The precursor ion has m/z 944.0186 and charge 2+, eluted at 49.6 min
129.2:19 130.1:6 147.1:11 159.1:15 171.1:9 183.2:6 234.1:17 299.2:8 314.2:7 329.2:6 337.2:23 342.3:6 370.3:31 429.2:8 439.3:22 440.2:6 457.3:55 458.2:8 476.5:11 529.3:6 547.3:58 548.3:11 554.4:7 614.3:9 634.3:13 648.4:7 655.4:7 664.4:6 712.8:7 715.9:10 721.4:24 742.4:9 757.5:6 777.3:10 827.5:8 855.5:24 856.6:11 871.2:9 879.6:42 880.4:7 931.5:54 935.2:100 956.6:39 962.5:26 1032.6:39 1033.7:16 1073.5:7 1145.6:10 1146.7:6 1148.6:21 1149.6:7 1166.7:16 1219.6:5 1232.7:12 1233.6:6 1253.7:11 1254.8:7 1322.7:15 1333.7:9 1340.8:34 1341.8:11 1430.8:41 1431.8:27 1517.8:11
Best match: KGLASPTSITPISSPLCSK - 99%
Monoisotopic mass: 1886.0183 Da
Precursor mass error: +2.3 ppm
Explained intensity: 80%
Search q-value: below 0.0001
From protein: Supervillin (Svil, Q8K4L3)
Location: 1177-1195
Protein's organism: Mus musculus
Residues whose order the peaks leave open: K1-L3, P11-I12, P15-L16
Peaks accounted for: 129.2 is y1-18; 147.1 is y1; 234.1 is y2; 299.2 is b3; 337.2 is y3; 342.3 is a4; 370.3 is b4; 429.2 is a5; 439.3 is b5-18; 457.3 is b5; 458.2 is b5 iso1; 529.3 is y5-18; 547.3 is y5; 548.3 is y5 iso1; 554.4 is b6; 634.3 is y6; 655.4 is b7; 715.9 is y14^2+; 721.4 is y7; 742.4 is b8; 855.5 is b9; 856.6 is b9 iso1; 871.2 is b18^2+ or y18-18^2+; 931.5 is y9; 935.2 is parent-18^2+; 956.6 is b10; 1032.6 is y10; 1033.7 is y10 iso1; 1145.6 is y11; 1146.7 is y11 iso1; 1148.6 is b12-18; 1166.7 is b12; 1232.7 is y12; 1233.6 is y12 iso1; 1253.7 is b13; 1254.8 is b13 iso1; 1322.7 is b14-18; 1333.7 is y13; 1340.8 is b14; 1341.8 is b14 iso1; 1430.8 is y14; 1431.8 is y14 iso1; 1517.8 is y15

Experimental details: The sample originates from Mus musculus. Proteins were cut into peptides with trypsin. Recorded with HCD fragmentation (instrument: Orbitrap Fusion). Low-resolution MS/MS; allow 0.5 m/z on fragment masses.